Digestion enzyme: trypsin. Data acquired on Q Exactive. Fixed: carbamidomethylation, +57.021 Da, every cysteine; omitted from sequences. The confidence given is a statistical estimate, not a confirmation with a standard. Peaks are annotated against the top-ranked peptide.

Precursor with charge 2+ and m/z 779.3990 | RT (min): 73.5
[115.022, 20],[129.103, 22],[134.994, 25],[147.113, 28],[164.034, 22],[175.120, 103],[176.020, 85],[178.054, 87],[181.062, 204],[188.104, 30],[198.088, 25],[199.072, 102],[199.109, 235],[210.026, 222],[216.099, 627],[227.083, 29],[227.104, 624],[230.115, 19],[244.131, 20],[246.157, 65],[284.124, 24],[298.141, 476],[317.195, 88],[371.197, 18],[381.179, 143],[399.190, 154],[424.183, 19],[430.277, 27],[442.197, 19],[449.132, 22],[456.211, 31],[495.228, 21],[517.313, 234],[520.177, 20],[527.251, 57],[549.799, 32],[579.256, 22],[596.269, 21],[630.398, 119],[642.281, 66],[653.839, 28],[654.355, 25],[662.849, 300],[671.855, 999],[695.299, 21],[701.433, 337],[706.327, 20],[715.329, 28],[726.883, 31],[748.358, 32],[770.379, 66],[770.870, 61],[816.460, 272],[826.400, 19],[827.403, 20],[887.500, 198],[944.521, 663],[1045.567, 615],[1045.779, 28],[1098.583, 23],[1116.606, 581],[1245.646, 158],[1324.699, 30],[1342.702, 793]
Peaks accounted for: 175.120 [y1], 188.104 [a2], 198.088 [b2-H2O], 199.072 [b2-NH3], 199.109 [PE-CO internal], 216.099 [b2], 227.104 [PE internal], 230.115 [ATG internal], 246.157 [y2], 298.141 [PEA internal], 317.195 [y3], 371.197 [ADAI internal], 399.190 [PEAT internal], 424.183 [b4-H2O], 430.277 [y4], 442.197 [b4], 456.211 [PEATG internal], 517.313 [y5], 527.251 [PEATGA internal], 549.799 [y12-H2O++], 596.269 [b6-H2O], 630.398 [y6], 662.849 [y14-H2O++], 671.855 [y14++], 701.433 [y7], 726.883 [y15-H2O++], 816.460 [y8], 887.500 [y9], 944.521 [y10], 1045.567 [y11], 1116.606 [y12], 1245.646 [y13], 1324.699 [y14-H2O], 1342.702 [y14]
Assignment: SQPEATGADAISLAAR (confidence 0.99)
Modifications: none
Mass error: +2.6 ppm
Intensity explained: 85%
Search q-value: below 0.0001
Neutral mass: 1556.783 Da
Residues the ladder does not order: S1-Q2